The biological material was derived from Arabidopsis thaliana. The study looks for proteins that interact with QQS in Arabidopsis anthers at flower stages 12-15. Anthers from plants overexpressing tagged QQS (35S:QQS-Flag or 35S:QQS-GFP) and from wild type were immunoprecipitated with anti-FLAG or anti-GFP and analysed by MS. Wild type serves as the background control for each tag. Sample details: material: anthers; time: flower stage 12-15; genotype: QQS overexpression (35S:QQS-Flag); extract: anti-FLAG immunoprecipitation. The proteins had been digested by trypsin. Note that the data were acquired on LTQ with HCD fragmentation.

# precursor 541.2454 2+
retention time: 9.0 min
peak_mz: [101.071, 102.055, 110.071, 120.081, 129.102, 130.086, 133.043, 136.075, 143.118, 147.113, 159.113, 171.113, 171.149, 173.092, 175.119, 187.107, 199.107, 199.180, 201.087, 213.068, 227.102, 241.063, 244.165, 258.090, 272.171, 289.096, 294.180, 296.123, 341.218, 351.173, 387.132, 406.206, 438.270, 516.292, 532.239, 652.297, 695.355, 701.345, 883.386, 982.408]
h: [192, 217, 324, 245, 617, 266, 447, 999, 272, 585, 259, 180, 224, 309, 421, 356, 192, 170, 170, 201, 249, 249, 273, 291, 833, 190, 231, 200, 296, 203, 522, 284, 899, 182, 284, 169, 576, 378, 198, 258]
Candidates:
#1 VSNEENDFK (confidence 0.99)
Modified residues: none
Chemical formula: C45H68N12O19
Share of listed intensity explained: 26%
Cleavages seen: 5 of 8
Neutral mass: 1080.476 Da
Stretches of unproven order: N3-E4, E5-D7
Assigned peaks:
* 102.055 = E immonium
* 120.081 = F immonium
* 129.102 = y1-18
* 130.086 = y1-17
* 147.113 = y1
* 159.113 = a2
* 187.107 = b2
* 294.180 = y2
* 532.239 = parent-18^2
* 652.297 = y5
* 982.408 = y8